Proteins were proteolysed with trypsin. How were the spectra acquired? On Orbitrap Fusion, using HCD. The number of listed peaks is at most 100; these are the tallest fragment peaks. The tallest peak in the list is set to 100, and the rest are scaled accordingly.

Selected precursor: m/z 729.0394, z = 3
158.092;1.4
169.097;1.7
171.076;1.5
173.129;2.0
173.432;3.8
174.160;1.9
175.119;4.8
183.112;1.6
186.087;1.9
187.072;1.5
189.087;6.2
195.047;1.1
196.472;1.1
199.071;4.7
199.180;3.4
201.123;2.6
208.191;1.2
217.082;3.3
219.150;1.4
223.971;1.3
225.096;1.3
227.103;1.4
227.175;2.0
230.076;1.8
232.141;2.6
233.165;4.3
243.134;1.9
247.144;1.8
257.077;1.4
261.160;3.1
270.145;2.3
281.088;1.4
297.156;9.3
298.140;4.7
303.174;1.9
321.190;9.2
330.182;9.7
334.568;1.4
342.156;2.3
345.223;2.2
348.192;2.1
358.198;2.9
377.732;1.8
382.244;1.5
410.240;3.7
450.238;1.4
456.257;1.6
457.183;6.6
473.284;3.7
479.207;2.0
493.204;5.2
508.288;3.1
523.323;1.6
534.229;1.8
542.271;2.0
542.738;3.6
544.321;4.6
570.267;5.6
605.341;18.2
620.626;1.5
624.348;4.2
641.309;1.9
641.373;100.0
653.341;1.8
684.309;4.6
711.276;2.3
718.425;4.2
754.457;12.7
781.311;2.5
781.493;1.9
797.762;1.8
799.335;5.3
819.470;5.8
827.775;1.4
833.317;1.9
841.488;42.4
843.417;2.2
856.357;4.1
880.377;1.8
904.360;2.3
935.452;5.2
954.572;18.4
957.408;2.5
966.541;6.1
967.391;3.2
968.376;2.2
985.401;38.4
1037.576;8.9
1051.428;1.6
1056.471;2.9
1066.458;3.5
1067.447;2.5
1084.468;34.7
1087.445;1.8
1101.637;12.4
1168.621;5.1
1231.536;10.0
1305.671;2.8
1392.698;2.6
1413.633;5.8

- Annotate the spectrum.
  175.119 -> y_1, 232.141 -> y_2, 345.223 -> y_3, 473.284 -> y_4, 544.321 -> y_5, 641.373 -> y_6, 321.190 -> y_6^2, 754.457 -> y_7, 377.732 -> y_7^2, 841.488 -> y_8, 954.572 -> y_9, 1101.637 -> y_10, 342.156 -> b_3, 457.183 -> b_4, 570.267 -> b_5, 684.309 -> b_6, 799.335 -> b_7, 856.357 -> b_8, 985.401 -> b_9, 493.204 -> b_9^2, 1084.468 -> b_10, 542.738 -> b_10^2, 1231.536 -> b_11, 158.092 -> y_1-NH3, 456.257 -> y_4-NH3, 624.348 -> y_6-NH3, 967.391 -> b_9-H2O, 968.376 -> b_9-NH3, 1066.458 -> b_10-H2O, 1067.447 -> b_10-NH3, 534.229 -> b_10-NH3^2, 1413.633 -> b_13-H2O, 542.271 -> a_5, 957.408 -> a_9, 1056.471 -> a_10, 169.097 -> int. PA, 173.129 -> int. LS-CO, 183.112 -> int. LS-H2O, 187.072 -> int. GE, 201.123 -> int. LS, 219.150 -> int. VF-CO, 230.076 -> int. ND, 233.165 -> int. FL-CO, 247.144 -> int. VF, 261.160 -> int. FL, 297.156 -> int. PAQ, 330.182 -> int. FLS-H2O, 348.192 -> int. FLS, 410.240 -> int. LPAQ

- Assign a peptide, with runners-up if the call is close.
  1. GFHDINDGEVFLSLPAQIGR, 0.99
Another precursor seems to contribute: DTVGQYESHMAFTLPGLYR [z=3] - 217.082 -> b_2, 508.288 -> y_4, 605.341 -> y_5, 718.425 -> y_6, 819.470 -> y_7, 966.541 -> y_8, 1037.576 -> y_9, 1168.621 -> y_10, 1305.671 -> y_11